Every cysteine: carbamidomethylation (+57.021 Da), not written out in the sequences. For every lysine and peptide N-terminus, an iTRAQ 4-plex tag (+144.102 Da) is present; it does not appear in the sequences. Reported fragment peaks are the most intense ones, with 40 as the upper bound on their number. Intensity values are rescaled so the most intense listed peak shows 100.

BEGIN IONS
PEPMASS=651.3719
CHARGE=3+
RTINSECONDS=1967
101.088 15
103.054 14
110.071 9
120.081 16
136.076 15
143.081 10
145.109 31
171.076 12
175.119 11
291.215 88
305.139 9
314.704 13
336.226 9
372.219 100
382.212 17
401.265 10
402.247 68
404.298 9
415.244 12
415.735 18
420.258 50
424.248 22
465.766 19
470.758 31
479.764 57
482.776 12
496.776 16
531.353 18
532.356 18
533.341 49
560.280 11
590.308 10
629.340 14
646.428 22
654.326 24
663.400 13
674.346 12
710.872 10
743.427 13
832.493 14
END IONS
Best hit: CVQSTKPSLMIQK - 90%
Theoretical neutral mass: 1951.0960 Da; Precursor error: -1.1 ppm; Intensity explained: 29%; Cleavages seen: 5 of 12; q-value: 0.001; Protein: Apolipoprotein B-100 (APOB, P04114); Species: Homo sapiens; Neutral mass: 1951.094 Da
Peak identities:
intact tag: 145.109
y1: 291.215
b1: 305.139
y2-H2O: 401.265
y2-NH3: 402.247
b6++: 496.776
y3: 532.356
y4: 663.400
b10++: 710.872

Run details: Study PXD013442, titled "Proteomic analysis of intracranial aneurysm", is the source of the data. The material is from Homo sapiens. Recorded for this sample: material: brain vessel tissue; groups in itraq mix: control and three intracranial aneurysm subgroups (pooled). Protease: trypsin. Instrument: LTQ Orbitrap; fragmentation: HCD.